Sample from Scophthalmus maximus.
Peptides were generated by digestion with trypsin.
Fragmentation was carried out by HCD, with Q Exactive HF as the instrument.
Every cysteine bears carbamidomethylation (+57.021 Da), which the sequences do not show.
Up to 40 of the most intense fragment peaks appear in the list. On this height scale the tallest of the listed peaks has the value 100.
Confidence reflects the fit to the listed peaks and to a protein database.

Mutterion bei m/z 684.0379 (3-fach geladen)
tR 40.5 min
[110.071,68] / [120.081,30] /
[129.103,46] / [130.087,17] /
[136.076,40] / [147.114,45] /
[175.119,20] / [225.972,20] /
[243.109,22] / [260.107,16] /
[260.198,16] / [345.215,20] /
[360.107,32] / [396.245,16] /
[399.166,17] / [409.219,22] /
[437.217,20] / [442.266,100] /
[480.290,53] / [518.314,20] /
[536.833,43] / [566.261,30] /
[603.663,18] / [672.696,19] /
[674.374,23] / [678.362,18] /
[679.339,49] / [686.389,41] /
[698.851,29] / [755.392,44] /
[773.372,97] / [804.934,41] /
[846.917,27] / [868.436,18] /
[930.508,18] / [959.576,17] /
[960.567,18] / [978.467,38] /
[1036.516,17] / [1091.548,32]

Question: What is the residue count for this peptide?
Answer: 19 residues.

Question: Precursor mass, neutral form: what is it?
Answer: 2049.092 Da, obtained as 3 × (m/z − 1.00728).

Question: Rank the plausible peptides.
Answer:
* LEGHELPSDLPAHLVPPTK | 0.99

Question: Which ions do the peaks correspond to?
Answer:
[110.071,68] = immonium H / [120.081,30] = ? /
[129.103,46] = y1-H2O / [130.087,17] = y1-NH3 /
[136.076,40] = ? / [147.114,45] = y1 /
[175.119,20] = ? / [225.972,20] = ? /
[243.109,22] = ? / [260.107,16] = ? /
[260.198,16] = ? / [345.215,20] = y3 /
[360.107,32] = ? / [396.245,16] = y7(2+) /
[399.166,17] = ? / [409.219,22] = a4 /
[437.217,20] = b4 / [442.266,100] = y4 /
[480.290,53] = y9(2+) / [518.314,20] = internal PAHLV /
[536.833,43] = y10(2+) / [566.261,30] = b5 /
[603.663,18] = ? / [672.696,19] = ? /
[674.374,23] = ? / [678.362,18] = parent-NH3(3+) /
[679.339,49] = b6 / [686.389,41] = y13(2+) /
[698.851,29] = b13(2+) / [755.392,44] = b14(2+) /
[773.372,97] = ? / [804.934,41] = b15(2+) /
[846.917,27] = ? / [868.436,18] = ? /
[930.508,18] = ? / [959.576,17] = y9 /
[960.567,18] = ? / [978.467,38] = b9 /
[1036.516,17] = ? / [1091.548,32] = b10